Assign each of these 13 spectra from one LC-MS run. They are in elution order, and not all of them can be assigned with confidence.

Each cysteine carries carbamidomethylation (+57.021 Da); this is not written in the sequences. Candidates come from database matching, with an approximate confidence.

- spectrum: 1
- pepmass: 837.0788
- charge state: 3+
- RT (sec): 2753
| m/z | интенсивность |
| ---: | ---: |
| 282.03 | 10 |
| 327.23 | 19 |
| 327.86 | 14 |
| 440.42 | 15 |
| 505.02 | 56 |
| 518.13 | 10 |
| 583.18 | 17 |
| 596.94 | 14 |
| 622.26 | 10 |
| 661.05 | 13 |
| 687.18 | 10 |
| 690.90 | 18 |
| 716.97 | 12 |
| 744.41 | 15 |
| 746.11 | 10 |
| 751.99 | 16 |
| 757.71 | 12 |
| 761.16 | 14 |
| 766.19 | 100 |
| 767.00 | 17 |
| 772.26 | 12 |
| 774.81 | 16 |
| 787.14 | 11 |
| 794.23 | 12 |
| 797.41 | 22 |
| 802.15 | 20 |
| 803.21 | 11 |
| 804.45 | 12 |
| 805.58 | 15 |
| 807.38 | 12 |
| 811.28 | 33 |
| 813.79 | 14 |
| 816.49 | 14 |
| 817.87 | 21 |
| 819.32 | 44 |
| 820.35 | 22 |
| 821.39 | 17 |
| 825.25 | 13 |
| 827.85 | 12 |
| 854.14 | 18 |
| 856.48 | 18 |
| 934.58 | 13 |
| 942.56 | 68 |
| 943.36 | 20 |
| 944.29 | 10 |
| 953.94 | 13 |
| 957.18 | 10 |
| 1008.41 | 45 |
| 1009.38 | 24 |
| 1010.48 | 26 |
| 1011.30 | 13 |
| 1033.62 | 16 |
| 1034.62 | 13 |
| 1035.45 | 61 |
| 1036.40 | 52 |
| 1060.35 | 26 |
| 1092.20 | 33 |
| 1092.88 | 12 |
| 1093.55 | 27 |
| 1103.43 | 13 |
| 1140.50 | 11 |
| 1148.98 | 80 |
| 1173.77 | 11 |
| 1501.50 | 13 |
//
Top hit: NVIIWGN(+0.98)HSSTQYPDVNHATVR (0.50); or NVIIWGNHSSTQYPDVN(+0.98)HATVR (0.25); or NVIIWGNHSSTQ(+0.98)YPDVNHATVR (0.10)
Same sequence; the site is what is uncertain.
What each peak is (best match): y20^3 (766.19), y20^2 (1148.98), y17^2 (942.56), y18^2 (1035.45), y9^2 (505.02), y9 (1008.41), y19^2 (1092.20), y9 isotope (1009.38), b3 (327.23), y15^2 (856.48), y18^3 (690.90), y5 (583.18), y13^2 (744.41), b11-H2O^2 (596.94), b13 (1501.50), b20^3 (746.11)

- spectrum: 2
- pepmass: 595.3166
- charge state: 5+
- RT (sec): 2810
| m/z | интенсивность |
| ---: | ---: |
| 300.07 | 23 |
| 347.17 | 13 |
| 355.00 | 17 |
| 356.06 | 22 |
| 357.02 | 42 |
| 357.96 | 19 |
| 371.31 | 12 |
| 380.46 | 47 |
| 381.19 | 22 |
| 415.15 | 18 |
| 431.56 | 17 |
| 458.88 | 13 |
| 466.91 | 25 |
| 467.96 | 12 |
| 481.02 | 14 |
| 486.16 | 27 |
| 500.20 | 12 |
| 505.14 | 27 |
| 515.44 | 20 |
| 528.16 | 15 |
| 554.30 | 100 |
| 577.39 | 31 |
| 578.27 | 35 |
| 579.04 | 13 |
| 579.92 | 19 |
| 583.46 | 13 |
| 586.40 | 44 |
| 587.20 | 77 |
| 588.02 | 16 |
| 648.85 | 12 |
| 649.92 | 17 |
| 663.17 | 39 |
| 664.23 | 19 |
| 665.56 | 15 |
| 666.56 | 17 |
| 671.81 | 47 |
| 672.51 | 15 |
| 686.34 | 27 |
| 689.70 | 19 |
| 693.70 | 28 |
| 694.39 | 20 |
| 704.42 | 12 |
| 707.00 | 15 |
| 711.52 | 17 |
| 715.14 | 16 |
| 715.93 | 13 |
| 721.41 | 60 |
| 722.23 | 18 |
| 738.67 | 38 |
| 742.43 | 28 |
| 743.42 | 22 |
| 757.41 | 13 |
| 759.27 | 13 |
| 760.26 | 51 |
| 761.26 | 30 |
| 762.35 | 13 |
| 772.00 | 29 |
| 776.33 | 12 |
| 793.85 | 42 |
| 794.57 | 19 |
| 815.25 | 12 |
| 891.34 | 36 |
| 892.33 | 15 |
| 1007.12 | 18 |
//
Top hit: SLNDHHVLLEGTLLKPNMVTPGSEN(+0.98)KK (0.65); or SLNDHHVLLEGTLLKPN(+0.98)MVTPGSENKK (0.05)
Same sequence; the site is what is uncertain.
What each peak is (best match): y7 (760.26), b18^3 (671.81), y6 (663.17), b20^3 (738.67), y7 isotope (761.26), b14^2 (772.00), b10^2 (579.92), y6 isotope (664.23), b18^2 (1007.12), b8^2 (458.88), b6 (704.42)

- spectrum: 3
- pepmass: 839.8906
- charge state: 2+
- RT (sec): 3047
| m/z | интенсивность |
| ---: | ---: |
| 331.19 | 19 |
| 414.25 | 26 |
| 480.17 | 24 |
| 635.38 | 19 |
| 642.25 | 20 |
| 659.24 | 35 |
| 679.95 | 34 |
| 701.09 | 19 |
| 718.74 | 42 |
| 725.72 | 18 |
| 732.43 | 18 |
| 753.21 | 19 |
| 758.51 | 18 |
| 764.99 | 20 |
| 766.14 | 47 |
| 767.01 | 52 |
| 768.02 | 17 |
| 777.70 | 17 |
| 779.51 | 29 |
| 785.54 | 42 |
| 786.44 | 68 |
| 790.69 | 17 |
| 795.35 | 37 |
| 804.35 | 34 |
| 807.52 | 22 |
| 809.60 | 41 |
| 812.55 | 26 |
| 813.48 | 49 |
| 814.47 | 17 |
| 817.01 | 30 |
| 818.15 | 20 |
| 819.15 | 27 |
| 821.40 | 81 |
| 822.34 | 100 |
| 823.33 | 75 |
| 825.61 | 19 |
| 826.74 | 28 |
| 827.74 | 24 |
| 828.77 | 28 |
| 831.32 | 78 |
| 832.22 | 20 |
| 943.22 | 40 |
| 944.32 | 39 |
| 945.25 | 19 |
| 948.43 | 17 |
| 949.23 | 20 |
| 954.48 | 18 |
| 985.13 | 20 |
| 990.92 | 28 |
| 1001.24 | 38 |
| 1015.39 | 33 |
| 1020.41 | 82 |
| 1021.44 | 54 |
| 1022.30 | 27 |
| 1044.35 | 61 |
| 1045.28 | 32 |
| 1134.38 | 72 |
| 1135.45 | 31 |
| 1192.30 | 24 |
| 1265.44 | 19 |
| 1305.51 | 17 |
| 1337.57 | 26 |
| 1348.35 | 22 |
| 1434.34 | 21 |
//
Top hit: NQ(+0.98)VAMNPENTVFDAK (0.25); or N(+0.98)QVAMNPENTVFDAK (0.20); or NQVAMN(+0.98)PENTVFDAK (0.10)
Same sequence; the site is what is uncertain.
What each peak is (best match): y9 (1020.41), y10 (1134.38), y9 isotope (1021.44), y13^2 (718.74), b6 (659.24), y10 isotope (1135.45), b4 (414.25), y4 (480.17), b6-NH3 (642.25), y11 (1265.44)

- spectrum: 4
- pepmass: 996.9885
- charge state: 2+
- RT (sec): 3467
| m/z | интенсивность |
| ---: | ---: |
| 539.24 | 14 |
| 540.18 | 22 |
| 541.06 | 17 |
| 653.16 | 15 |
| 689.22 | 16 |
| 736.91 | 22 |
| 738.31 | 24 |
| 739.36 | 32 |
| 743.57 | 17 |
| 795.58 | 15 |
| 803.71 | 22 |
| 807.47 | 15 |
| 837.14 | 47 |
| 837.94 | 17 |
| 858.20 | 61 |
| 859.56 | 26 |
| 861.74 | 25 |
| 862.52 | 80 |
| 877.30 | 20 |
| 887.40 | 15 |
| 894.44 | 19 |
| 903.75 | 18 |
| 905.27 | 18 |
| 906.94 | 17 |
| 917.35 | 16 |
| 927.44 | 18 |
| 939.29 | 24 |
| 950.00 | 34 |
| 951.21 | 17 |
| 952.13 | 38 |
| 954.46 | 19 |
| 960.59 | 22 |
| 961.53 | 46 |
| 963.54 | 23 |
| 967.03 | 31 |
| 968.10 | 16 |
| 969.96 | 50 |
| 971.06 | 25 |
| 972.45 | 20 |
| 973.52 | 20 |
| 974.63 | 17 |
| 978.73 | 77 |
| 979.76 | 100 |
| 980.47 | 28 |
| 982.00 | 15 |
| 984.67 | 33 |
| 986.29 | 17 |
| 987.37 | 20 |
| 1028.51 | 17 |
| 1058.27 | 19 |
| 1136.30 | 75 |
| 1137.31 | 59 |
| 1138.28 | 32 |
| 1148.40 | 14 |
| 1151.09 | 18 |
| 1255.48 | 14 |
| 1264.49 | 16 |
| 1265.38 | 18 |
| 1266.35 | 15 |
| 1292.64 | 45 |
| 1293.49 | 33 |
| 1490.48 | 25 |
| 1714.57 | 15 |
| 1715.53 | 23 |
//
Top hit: SSVLLEVKPWDDETDMK as its M+1 isotope (0.25)
What each peak is: y9 (1136.30), b15^2 (858.20), y9 isotope (1137.31), y6 (738.31), y13^2 (803.71), prec-H2O^2 (987.37), y10 (1264.49)

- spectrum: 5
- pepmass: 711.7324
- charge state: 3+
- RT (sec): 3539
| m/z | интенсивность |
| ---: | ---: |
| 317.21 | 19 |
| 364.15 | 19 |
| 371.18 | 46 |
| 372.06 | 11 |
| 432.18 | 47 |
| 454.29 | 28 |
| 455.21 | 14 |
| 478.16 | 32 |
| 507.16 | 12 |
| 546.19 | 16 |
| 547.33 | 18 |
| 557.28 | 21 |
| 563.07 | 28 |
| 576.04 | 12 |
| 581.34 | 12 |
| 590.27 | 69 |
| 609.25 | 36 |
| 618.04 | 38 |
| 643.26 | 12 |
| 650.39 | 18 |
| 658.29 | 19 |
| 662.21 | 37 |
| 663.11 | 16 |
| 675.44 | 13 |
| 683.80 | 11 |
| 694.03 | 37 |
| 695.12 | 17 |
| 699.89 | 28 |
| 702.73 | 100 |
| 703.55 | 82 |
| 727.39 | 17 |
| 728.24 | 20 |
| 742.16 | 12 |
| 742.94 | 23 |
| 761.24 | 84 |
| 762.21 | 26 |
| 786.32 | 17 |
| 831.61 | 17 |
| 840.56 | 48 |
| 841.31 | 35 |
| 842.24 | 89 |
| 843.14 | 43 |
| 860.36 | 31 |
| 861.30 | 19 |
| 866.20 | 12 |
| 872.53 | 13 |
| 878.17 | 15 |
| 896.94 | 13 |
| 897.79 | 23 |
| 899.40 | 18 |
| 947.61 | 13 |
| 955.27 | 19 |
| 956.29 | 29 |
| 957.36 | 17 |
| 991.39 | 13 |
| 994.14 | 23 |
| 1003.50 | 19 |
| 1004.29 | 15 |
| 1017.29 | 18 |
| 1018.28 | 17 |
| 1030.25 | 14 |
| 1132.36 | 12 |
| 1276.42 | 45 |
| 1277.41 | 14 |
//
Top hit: KLVLPVPAFNVIN(+0.98)GGSHAGNK (0.45); or KIVLPVPAFNVIN(+0.98)GGSHAGNK (0.45)
Leucine and isoleucine cannot be told apart here.
What each peak is (best match): y9 (842.24), b15^2 (761.24), b11^2 (590.27), y17^2 (840.56), y4-H2O (371.18), y9 isotope (843.14), y14^2 (694.03), y10^2 (478.16), b4 (454.29), b20^2 or y20-H2O^2 (994.14), y8^2 (364.15), y13^2 (658.29), y20^2 (1003.50), y10 (955.27), b6 (650.39), y8 (727.39), b9-H2O (947.61), y18^2 (896.94), y4-H2O isotope (372.06)

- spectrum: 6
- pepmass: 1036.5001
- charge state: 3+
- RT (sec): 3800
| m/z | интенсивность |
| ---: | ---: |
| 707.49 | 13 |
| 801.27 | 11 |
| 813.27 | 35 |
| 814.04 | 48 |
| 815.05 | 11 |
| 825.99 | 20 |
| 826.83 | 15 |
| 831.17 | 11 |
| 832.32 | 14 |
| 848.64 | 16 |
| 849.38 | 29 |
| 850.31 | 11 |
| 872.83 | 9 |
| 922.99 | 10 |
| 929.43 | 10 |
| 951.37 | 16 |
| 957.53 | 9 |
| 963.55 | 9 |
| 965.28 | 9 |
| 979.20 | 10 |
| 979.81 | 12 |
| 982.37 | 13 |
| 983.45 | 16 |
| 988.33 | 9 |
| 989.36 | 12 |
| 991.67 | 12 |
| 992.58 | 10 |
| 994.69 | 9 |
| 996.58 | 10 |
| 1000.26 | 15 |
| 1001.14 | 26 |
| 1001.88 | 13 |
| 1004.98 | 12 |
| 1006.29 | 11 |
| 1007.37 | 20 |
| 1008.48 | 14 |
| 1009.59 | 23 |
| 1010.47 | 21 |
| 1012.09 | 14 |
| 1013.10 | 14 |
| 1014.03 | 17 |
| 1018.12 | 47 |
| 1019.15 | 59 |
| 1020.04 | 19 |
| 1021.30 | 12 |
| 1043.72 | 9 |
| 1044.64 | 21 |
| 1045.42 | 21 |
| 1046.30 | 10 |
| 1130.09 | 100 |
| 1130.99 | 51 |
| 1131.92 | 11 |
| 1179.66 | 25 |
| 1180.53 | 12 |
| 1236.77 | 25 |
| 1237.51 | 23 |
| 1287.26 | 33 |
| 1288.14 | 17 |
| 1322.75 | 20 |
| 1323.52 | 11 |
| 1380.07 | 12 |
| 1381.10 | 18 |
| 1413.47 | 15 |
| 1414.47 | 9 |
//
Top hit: YGQDATNVGDEGGFAPNIQEN(+0.98)KEGLELLK (0.45); or YGQDATNVGDEGGFAPN(+0.98)IQENKEGLELLK (0.40); or YGQDATNVGDEGGFAPNIQ(+0.98)ENKEGLELLK (0.05)
Same sequence; the site is what is uncertain.
What each peak is (best match): y21^2 (1130.09), y14^2 (813.27), y24^2 (1287.26), b8 (849.38), y23^2 (1236.77), y22^2 (1179.66), y9 (1044.64), y25^2 (1322.75), b8-NH3 (832.32), y18^2 (979.81), b10 (1021.30), b8 isotope (850.31), y8 (929.43)

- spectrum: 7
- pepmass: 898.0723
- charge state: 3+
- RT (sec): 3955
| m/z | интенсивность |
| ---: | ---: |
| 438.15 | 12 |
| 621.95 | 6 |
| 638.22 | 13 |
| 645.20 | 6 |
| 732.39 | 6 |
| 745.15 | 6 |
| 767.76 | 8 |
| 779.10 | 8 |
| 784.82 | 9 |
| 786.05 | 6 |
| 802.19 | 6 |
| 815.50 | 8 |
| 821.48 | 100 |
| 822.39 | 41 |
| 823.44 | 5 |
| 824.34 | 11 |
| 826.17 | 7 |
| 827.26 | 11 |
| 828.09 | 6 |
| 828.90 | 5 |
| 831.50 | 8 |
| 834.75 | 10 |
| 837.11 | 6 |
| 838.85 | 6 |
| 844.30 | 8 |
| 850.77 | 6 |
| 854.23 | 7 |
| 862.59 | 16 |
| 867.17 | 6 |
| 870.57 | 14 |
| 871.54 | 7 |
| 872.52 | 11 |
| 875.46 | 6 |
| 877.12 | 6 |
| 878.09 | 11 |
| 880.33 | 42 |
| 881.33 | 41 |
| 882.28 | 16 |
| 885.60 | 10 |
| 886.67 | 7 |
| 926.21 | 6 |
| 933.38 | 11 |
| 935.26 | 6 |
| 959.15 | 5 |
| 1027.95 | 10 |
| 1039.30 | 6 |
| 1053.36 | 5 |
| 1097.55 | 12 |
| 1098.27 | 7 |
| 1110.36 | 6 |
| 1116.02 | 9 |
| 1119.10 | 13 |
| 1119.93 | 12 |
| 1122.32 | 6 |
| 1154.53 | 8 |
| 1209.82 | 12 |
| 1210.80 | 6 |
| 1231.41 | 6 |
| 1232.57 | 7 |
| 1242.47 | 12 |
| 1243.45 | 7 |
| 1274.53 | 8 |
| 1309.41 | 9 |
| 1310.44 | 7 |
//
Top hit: VIPGFMCQGGDFTAGN(+0.98)GTGGESIYGAK (0.90)
What each peak is: y19^2 (880.33), y9 (881.33), y9 isotope (882.28), y6 (638.22), b23-H2O^2 (1119.10), y4 (438.15), b24^2 (1209.82), b16^2 (827.26), b8 (933.38), y8 (824.34), b21^2 (1027.95), b12 (1309.41), b12 isotope (1310.44), b6 (645.20)

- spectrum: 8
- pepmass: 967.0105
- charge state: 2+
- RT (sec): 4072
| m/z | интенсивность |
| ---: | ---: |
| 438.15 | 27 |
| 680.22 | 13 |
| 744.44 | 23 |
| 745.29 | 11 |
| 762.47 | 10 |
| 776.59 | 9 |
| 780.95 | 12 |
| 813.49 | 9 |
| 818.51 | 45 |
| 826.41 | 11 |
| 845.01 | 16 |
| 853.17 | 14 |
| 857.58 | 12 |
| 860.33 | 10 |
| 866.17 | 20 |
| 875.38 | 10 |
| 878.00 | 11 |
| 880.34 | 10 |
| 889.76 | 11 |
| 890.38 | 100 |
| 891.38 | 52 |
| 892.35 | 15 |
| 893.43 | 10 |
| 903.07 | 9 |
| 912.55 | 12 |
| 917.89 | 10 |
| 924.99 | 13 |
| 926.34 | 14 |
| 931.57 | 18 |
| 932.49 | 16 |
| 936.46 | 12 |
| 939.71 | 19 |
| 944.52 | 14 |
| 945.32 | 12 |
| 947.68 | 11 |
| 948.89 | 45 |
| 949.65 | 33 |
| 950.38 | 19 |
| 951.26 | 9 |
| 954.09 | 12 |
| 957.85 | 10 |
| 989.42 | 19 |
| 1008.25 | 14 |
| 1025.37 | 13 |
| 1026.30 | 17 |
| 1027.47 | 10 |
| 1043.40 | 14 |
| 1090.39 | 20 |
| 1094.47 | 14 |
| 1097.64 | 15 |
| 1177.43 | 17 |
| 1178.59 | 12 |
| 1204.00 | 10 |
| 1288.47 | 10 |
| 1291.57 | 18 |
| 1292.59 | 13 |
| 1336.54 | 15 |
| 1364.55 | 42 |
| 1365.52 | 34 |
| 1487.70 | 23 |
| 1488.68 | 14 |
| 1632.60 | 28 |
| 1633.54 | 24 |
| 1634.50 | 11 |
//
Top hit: MISNPVNSTVPIASEVFK (0.90)
What each peak is: y8 (890.38), y8 isotope (891.38), y14 (1487.70), y14^2 (744.44), y10 (1090.39), y9 (989.42), y12 (1291.57), y11 (1177.43), b10-NH3 (1026.30), y16^2 (845.01), y14 isotope (1488.68), b10 (1043.40), b9-H2O (926.34), y6 (680.22), b10-H2O (1025.37), y12 isotope (1292.59), y11 isotope (1178.59), prec-H2O^2 (957.85), b10-NH3 isotope (1027.47)

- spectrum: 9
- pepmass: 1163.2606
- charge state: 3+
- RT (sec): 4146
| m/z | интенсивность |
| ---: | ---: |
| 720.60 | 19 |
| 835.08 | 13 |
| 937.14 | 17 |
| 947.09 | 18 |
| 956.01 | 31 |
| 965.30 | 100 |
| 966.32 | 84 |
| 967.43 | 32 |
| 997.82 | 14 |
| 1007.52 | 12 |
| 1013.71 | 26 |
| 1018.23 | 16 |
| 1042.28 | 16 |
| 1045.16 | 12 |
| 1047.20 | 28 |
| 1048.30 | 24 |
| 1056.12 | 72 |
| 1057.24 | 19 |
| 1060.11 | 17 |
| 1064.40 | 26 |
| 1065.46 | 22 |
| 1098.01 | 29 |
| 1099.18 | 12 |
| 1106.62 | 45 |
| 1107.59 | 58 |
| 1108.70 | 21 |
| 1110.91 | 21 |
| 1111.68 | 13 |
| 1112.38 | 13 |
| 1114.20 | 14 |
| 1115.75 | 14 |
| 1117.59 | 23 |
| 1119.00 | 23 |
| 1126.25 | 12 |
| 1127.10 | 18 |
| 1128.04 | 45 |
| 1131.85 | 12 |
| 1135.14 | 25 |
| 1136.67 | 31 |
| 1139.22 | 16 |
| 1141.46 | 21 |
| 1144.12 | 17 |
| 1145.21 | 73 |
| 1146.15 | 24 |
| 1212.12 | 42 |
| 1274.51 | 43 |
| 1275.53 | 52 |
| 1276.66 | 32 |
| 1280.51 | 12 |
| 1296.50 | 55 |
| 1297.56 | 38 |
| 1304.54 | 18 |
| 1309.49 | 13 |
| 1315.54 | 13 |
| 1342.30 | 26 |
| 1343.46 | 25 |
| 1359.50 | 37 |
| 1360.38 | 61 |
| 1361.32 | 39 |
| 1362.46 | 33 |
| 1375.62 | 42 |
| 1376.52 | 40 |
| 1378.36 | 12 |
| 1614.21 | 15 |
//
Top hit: RQPEGPKPGFMVDGATIETVTPIPYDVTNDLK as its M+2 isotope (0.80); or RQPEGPKPGFMVDGATIETVTPIPYDVTN(+0.98)DLK as its M+1 isotope (0.10)
The extra dalton could be deamidation or an isotope peak.
What each peak is (best match): b20^2 (1056.12), b21^2 (1106.62), y11 (1274.51), y12 (1375.62), b23^2 (1212.12), y12 isotope (1376.52), b18^2 (956.01), y9 (1064.40), y9 isotope (1065.46), b13^2 (720.60), b30^2 (1614.21), b16^2 (835.08)

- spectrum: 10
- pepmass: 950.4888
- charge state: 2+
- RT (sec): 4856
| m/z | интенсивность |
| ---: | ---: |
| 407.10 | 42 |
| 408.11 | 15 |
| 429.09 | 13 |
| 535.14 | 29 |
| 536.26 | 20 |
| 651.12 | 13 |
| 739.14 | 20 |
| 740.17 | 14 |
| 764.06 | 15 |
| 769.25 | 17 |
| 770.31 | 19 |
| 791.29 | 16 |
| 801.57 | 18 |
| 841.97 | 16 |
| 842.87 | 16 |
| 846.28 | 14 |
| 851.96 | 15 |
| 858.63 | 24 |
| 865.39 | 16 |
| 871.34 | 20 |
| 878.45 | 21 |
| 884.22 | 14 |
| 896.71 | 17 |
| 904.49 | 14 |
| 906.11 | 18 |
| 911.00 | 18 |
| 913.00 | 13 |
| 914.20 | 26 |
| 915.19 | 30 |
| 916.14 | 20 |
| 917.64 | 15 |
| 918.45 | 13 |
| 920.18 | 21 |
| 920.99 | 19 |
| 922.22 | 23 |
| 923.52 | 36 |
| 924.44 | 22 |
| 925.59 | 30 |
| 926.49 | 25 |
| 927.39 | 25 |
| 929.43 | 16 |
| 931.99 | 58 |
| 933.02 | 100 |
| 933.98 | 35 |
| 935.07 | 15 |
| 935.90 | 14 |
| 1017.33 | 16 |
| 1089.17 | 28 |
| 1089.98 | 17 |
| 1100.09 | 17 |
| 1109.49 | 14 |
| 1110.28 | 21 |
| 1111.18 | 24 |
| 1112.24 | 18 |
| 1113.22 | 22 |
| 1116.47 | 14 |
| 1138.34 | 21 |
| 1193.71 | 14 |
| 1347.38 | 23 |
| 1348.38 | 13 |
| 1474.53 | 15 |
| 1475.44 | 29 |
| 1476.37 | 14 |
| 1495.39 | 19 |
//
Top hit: AHSNVFNTLLQVLDDGR as its M+1 isotope (0.35)
What each peak is: b8 (871.34), b7 (770.31)

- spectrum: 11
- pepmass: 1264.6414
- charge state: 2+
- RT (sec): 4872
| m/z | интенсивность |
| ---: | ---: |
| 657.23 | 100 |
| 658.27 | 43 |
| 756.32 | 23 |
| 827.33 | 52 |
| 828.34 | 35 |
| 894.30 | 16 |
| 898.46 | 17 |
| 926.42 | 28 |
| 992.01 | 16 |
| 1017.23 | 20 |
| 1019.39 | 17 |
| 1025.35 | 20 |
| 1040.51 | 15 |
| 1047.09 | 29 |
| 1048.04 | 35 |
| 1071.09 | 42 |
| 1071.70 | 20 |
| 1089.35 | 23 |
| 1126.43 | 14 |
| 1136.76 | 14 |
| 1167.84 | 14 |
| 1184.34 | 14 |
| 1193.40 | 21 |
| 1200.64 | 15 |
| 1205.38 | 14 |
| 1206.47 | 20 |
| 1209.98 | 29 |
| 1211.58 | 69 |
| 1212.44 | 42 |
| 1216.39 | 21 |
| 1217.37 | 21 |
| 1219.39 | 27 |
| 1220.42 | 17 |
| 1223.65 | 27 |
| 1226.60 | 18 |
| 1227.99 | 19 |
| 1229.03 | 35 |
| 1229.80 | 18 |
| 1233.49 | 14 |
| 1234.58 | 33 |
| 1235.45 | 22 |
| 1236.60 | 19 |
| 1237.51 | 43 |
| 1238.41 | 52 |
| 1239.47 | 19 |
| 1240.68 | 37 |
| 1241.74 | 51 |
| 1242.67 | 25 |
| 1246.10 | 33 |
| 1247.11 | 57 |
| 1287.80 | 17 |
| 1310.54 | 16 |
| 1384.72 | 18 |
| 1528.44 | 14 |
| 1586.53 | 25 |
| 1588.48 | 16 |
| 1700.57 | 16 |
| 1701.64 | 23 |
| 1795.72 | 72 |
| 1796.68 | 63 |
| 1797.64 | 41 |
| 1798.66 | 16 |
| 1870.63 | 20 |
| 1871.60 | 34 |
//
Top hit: APSMPFTPGMEAVGEVVAVGPGLTGR as its M+1 isotope (0.90)
What each peak is: y7 (657.23), y19 (1795.72), y13 (1211.58), y19 isotope (1796.68), y9 (827.33), y7 isotope (658.27), y13 isotope (1212.44), y22^2 (1071.09), y25^2 (1229.03), y9 isotope (828.34), y10 (926.42), y8 (756.32), b12 (1217.37), b10 (1017.23), y11 (1025.35), y19^2 (898.46), y14 (1310.54), b17 (1700.57), y23^2 (1136.76)

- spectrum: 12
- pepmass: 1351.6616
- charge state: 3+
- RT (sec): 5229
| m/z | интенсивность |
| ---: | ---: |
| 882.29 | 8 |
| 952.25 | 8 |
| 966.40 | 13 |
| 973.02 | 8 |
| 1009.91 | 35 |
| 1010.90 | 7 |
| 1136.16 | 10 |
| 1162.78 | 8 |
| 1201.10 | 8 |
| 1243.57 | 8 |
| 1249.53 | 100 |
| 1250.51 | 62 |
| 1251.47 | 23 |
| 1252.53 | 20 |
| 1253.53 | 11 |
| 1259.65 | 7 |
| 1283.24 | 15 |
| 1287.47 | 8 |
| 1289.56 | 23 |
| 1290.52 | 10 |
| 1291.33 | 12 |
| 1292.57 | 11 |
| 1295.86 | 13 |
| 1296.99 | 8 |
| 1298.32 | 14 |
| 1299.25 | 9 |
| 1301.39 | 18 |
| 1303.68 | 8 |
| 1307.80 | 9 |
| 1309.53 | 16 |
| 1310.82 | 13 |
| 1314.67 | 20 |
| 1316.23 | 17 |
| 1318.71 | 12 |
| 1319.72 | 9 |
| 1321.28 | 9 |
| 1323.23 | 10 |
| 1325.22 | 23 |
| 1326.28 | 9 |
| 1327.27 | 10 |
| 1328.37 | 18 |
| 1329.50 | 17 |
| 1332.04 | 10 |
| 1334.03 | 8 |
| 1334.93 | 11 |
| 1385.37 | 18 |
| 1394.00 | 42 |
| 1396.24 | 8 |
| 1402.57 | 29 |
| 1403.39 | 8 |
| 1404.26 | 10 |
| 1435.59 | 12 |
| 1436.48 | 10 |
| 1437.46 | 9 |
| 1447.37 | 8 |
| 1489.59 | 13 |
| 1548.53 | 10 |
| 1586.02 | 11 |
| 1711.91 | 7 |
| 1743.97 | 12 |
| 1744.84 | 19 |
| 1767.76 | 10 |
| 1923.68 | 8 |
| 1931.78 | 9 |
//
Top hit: YHTTITDLMNVNAMGSTAISPGDILSVPLSACTSNFPR as its M+1 isotope (0.55)
What each peak is: y11 (1249.53), y11 isotope (1250.51), y19^2 (1009.91), b27^2 (1402.57), y26^2 (1325.22), b11 or y25^2 (1289.56), y26-H2O^2 (1316.23), b25^2 (1309.53), y13 (1435.59), y14 (1548.53), y13 isotope (1436.48), y8 (952.25), b24-H2O^2 (1243.57)

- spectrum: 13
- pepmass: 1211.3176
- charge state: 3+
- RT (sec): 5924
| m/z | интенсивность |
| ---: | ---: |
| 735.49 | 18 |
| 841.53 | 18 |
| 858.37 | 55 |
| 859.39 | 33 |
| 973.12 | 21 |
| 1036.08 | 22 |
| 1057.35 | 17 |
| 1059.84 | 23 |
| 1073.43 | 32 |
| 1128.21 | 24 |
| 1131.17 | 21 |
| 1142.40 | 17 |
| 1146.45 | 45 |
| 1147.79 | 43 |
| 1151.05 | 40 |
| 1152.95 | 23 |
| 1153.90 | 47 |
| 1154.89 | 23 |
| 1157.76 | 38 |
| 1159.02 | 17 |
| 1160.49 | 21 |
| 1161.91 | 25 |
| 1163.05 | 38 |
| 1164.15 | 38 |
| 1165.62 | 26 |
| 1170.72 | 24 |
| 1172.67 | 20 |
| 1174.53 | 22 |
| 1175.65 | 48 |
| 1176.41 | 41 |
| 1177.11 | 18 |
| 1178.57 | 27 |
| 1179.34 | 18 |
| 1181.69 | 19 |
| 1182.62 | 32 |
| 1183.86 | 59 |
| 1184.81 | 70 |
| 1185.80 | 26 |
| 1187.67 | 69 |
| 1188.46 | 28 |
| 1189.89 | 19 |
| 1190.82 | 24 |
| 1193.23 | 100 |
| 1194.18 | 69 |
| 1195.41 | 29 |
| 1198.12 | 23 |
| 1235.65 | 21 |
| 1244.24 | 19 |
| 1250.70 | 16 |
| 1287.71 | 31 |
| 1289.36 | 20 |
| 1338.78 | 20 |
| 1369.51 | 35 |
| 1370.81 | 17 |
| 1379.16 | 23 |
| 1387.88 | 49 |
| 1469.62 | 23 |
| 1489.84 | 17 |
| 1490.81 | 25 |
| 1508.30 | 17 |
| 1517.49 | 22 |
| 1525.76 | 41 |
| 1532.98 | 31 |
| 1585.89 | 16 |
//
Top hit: GLIEAVAENCPLAFIHIISNPLNSTVPIAAEVMK (0.80)
What each peak is: y8 (858.37), b26^2 (1387.88), y21^2 (1147.79), y28^2 (1525.76), y8 isotope (859.39), b24^2 (1287.71), y14 (1469.62), b23^2 (1244.24), y14^2 (735.49), y8-NH3 (841.53), b10 (1057.35), y27^2 (1489.84), b12-NH3 (1250.70)

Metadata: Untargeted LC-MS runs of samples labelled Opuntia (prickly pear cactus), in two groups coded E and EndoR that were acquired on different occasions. Digestion enzyme: trypsin. MS/MS fragmentation: CID. Fragment masses are of low resolution, good to about 0.5 m/z.